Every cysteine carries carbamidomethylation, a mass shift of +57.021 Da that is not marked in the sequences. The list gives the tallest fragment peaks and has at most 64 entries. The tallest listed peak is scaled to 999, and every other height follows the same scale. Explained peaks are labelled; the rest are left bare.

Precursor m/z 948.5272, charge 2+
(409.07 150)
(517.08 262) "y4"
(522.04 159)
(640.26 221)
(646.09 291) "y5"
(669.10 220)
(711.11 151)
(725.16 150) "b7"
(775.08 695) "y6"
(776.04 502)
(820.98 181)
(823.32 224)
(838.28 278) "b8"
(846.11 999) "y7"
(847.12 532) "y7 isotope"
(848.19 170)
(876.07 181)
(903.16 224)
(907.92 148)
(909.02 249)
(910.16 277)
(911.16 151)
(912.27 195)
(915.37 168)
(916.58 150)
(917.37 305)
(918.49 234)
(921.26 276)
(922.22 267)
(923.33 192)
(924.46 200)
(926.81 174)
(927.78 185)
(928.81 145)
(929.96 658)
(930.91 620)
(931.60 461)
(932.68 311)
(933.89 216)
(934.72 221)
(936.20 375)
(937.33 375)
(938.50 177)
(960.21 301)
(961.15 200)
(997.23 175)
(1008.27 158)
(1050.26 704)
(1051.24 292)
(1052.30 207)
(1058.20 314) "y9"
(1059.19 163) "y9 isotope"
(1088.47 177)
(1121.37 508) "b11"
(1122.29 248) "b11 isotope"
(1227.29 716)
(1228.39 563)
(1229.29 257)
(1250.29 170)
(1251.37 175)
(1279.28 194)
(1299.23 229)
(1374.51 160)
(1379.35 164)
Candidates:
  IADILAQLLVAEENVER (probable)
PTMs: none
Calculated monoisotopic mass: 1895.0364 Da
Precursor mass error: +1.8 ppm
Share of listed intensity explained: 24%
Bonds covered: 6 of 16
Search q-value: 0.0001
Stretches of unproven order: I1-Q7, L9-V10, N14-R17

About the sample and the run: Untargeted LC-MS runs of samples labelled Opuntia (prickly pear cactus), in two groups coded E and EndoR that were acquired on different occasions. The digesting enzyme was trypsin. Fragment ions were generated by CID. Low-resolution MS/MS; allow 0.5 m/z on fragment masses.